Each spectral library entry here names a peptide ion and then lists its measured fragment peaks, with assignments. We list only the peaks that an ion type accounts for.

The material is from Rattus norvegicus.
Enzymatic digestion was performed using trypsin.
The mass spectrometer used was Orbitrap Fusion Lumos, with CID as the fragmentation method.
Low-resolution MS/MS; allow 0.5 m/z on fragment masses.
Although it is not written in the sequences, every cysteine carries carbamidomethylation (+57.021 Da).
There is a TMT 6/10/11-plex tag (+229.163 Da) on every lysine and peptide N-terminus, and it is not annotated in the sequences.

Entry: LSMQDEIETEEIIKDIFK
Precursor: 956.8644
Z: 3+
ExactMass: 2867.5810
mz: [376.3, 523.4, 554.9, 636.4, 668.0, 732.6, 751.5, 804.4, 805.5, 847.7, 912.3, 933.4, 1033.3, 1046.6, 1047.6, 1059.8, 1108.8, 1110.0, 1117.4, 1173.8, 1221.8, 1264.0]
intensity: [18, 19, 15, 42, 15, 18, 30, 47, 16, 31, 43, 37, 54, 18, 14, 41, 24, 20, 100, 38, 18, 42]
annotation: ["y1+", "y2+", "y5++", "y3+", "y7++", "y8++", "y4+", "b5+", "b5+ M+1", "y10++", "y11++", "b6+", "y13++", "b7+", "b7+ M+1", "b14++", "y5+", "y5+ M+1", "b15++", "b16++", "y6+", "y17++"]
Est. probability: 0.99

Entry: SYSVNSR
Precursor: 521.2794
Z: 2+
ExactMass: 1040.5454
mz: [158.1, 175.1, 245.1, 262.1, 317.2, 359.2, 457.2, 512.4, 562.2, 567.2, 648.3, 666.4, 725.3, 780.4, 839.4, 849.3, 867.4]
intensity: [5, 8, 5, 4, 8, 19, 3, 100, 5, 17, 10, 34, 9, 31, 4, 5, 27]
annotation: ["y1-NH3+", "y1+", "y2-NH3+", "y2+", "b1+", "y3-NH3+", "y4-H2O+", "prec-H2O++", "y5+", "b3+", "b4-H2O+", "b4+", "y6+", "b5+", "a6+", "b6-H2O+", "b6+"]
Est. probability: 0.99

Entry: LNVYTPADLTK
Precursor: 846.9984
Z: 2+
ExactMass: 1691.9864
mz: [376.3, 457.3, 556.4, 590.4, 719.3, 776.4, 820.5, 838.0, 873.5, 970.6, 974.6, 1103.6, 1137.6, 1236.7]
intensity: [22, 26, 46, 100, 35, 33, 53, 77, 80, 63, 29, 92, 59, 27]
annotation: ["y1+", "b2+", "b3+", "y3+", "b4+", "y5+", "b5+", "prec-H2O++", "y6+", "b7-H2O+", "y7+", "b8+", "y8+", "y9+"]
Est. probability: 0.99

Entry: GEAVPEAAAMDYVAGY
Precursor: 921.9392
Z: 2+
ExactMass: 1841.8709
mz: [416.2, 487.2, 586.4, 687.4, 812.5, 818.3, 883.4, 889.4, 890.4, 912.9, 954.5, 960.3, 1025.6, 1031.5, 1156.6, 1257.6, 1271.7, 1434.7, 1533.7]
intensity: [7, 17, 100, 9, 12, 9, 17, 17, 11, 13, 24, 7, 17, 8, 24, 96, 8, 12, 14]
annotation: ["b2+", "b3+", "b4+", "y6+", "b6+", "y7+", "b7+", "y8+", "y8+ M+1", "prec-H2O++", "b8+", "y9+", "b9+", "y10+", "b10+", "y12+", "b11+", "b12+", "b13+"]
Est. probability: 0.99

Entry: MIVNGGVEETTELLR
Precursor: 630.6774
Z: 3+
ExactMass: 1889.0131
mz: [288.2, 401.3, 450.7, 496.0, 506.5, 515.4, 530.4, 579.8, 602.3, 671.9, 732.5, 736.5, 745.4, 858.6, 861.5, 900.5, 990.6]
intensity: [30, 52, 63, 26, 17, 28, 48, 42, 26, 68, 38, 66, 18, 100, 28, 45, 48]
annotation: ["y2+", "y3+", "b7++", "y8++", "b8-H2O++", "b8++", "y4+", "b9++", "y11++", "b11-H2O++", "y6+", "b12-H2O++", "b12++", "b14++", "y7+", "b7+", "y8+"]
Est. probability: 0.99